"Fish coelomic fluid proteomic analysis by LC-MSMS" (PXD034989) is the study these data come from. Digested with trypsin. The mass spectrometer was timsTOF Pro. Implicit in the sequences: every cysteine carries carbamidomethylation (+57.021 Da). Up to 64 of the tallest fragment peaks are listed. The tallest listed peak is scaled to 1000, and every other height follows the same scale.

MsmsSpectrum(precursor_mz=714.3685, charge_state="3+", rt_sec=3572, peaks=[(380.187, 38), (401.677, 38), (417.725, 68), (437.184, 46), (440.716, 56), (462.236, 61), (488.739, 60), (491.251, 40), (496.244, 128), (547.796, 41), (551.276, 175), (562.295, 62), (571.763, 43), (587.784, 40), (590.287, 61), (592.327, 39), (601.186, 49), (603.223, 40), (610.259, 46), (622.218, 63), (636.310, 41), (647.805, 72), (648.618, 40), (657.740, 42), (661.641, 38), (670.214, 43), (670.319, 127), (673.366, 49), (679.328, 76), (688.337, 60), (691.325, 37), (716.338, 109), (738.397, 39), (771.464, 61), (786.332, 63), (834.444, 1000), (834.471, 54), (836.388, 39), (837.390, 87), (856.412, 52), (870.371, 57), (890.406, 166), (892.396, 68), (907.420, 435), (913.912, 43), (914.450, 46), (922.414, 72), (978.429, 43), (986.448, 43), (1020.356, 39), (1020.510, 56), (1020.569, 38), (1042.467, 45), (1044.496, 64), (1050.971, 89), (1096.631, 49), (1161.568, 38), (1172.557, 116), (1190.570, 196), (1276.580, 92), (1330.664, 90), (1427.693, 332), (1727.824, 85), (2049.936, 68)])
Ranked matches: {"ELHLDNNALTSVPAGLPDHK": "90%"}
Monoisotopic mass: 2140.0913 Da
Precursor error: -3.6 ppm
Backbone bonds with an ion: 6 of 19
Protein: Decorin (dcn, A0A8C9YU28)
Location: 273-292
Neutral mass: 2140.084 Da
Order taken from the database: E1-H3, L4-N7, T10-V12, P13-L16, P17-K20
Fragment ions: b3 at 380.187; y8(2+) at 417.725; y4 at 496.244; b5-H2O at 590.287; y8 at 834.444; b7 at 836.388; b8-NH3 at 890.406; b8 at 907.420; b9 at 1020.510; b11-H2O at 1190.570